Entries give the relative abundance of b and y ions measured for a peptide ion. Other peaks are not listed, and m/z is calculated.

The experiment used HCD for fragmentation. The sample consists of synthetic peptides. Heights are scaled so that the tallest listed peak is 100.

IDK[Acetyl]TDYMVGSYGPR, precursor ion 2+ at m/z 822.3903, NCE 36
175.119 6 y1
229.118 4 b2
329.193 19 y3
399.224 34 b3
492.257 15 y4
579.289 17 y5
636.310 97 y6
735.378 70 y7
866.419 81 y8
1029.482 96 y9
1144.509 97 y10
1245.557 100 y11
1415.662 5 y12
1530.689 10 y13

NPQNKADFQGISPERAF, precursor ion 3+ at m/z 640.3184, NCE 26
166.086 15 y1
212.103 4 b2
237.123 1 y2
310.164 19 y5++
340.162 6 b3
353.680 22 y6++
384.685 2 b7++
393.224 3 y3
410.222 2 y7++
438.732 1 y8++
454.204 2 b4
458.220 5 b8++
502.762 3 y9++
522.249 13 b9++
550.760 24 b10++
576.296 5 y10++
582.299 2 b5
607.302 11 b11++
619.320 66 y5
633.809 3 y11++
650.818 8 b12++
653.337 3 b6
706.352 100 y6
733.375 2 y13++
768.363 5 b7
790.397 8 y14++
819.436 15 y7
854.426 8 y15++
876.457 52 y8
902.952 2 y16++
915.432 6 b8
1004.516 4 y9
1043.490 4 b9
1100.512 10 b10
1213.596 2 b11
1300.628 1 b12

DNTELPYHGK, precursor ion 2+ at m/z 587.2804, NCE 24
147.113 1 y1
204.134 15 y2
230.077 27 b2
331.125 15 b3
341.193 11 y3
460.167 23 b4
472.745 20 y8++
504.257 4 y4
529.767 12 y9++
573.251 13 b5
601.309 100 y5
714.393 41 y6
843.436 26 y7
944.484 23 y8
970.427 7 b8

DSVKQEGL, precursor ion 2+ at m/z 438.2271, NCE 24
132.102 34 y1
189.123 45 y2
203.066 41 b2
302.135 5 b3
318.166 3 y3
337.198 14 y6++
344.169 5 b6++
372.680 18 b7++
380.714 7 y7++
430.230 4 b4
446.225 6 y4
558.288 9 b5
574.320 100 y5
673.388 67 y6
687.331 35 b6
744.352 57 b7
760.420 2 y7

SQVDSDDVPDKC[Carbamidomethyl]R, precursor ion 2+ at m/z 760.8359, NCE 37
175.119 9 y1
216.098 100 b2
315.166 9 b3
335.150 8 y2
387.700 3 y6++
430.193 3 b4
463.245 52 y3
546.243 3 y9++
578.271 5 y4
653.291 4 y11++
675.324 79 y5
747.279 4 b7
774.393 51 y6
889.420 21 y7
1004.447 9 y8
1091.479 35 y9
1206.505 34 y10
1305.574 27 y11

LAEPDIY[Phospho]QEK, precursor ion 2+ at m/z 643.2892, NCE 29
147.113 5 y1
185.128 49 b2
276.155 2 y2
314.171 14 b3
404.214 3 y3
438.181 2 y6++
486.707 76 y7++
551.229 3 y8++
647.244 24 y4
760.328 11 y5
875.355 12 y6
972.407 100 y7
1101.450 7 y8
1172.487 8 y9

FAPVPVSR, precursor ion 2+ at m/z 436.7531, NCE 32
175.119 6 y1
219.113 7 b2
229.640 17 y4++
262.151 1 y2
316.166 1 b3
327.700 5 y6++
361.219 2 y3
458.272 100 y4
557.341 6 y5
654.393 46 y6
725.430 1 y7

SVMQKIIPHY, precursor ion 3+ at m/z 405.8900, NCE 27
182.081 8 y1
187.108 30 b2
318.148 2 b3
319.140 31 y2
385.732 12 y6++
416.193 100 y3
446.207 3 b4
449.761 8 y7++
515.281 79 y8++
529.277 20 y4
564.815 10 y9++
574.302 3 b5
642.361 14 y5
687.386 8 b6
770.456 30 y6
898.515 5 y7

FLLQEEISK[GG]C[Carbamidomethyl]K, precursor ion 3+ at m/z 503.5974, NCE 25
147.113 9 y1
261.160 46 b2
307.143 13 y2
318.660 8 y4++
374.244 5 b3
375.202 8 y5++
502.302 6 b4
549.281 19 y3
568.274 12 y8++
624.816 100 y9++
631.345 17 b5
636.313 84 y4
681.358 19 y10++
749.397 23 y5
760.388 28 b6
873.472 5 b7
878.440 9 y6
1007.483 29 y7